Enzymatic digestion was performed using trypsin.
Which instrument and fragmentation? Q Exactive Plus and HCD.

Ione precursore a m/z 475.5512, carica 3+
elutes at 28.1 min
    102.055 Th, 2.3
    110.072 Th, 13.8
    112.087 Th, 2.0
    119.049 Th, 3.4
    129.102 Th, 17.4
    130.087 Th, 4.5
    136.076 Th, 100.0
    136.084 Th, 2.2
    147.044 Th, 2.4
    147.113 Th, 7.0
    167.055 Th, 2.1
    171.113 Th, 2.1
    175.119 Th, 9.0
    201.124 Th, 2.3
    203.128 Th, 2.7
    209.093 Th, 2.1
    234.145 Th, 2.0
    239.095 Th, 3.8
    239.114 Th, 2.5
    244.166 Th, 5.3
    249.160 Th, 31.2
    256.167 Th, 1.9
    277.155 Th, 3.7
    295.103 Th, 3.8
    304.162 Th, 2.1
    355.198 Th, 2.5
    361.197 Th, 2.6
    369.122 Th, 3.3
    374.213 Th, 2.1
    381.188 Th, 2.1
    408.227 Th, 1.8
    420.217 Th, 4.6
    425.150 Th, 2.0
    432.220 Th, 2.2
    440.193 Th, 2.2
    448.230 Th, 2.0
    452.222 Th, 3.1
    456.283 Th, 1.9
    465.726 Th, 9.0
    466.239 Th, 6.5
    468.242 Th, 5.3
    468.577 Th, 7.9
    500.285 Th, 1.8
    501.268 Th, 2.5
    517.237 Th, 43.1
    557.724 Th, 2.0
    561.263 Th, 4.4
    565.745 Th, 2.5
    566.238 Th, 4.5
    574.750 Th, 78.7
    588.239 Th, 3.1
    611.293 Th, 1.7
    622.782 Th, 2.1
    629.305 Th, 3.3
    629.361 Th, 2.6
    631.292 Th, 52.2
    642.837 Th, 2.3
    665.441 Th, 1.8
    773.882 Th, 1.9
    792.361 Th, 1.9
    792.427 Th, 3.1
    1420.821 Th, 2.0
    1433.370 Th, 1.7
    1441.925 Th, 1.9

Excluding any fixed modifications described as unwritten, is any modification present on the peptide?
None.

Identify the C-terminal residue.
Arginine, i.e. R.

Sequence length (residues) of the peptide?
Residue count: 11.

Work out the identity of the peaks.
175.119 y1, 304.162 y2, 432.220 y3, 561.263 y4, 517.237 y8++, 574.750 y9++, 631.292 y10++, 277.155 b2, 565.745 y9-H2O++, 566.238 y9-NH3++, 622.782 y10-NH3++, 249.160 a2, 102.055 Imm-E, 112.087 Imm-R-NH3, 136.076 Imm-Y

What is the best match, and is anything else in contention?
YLDNRSDEQER
Probability: 99%
Could also be: nothing close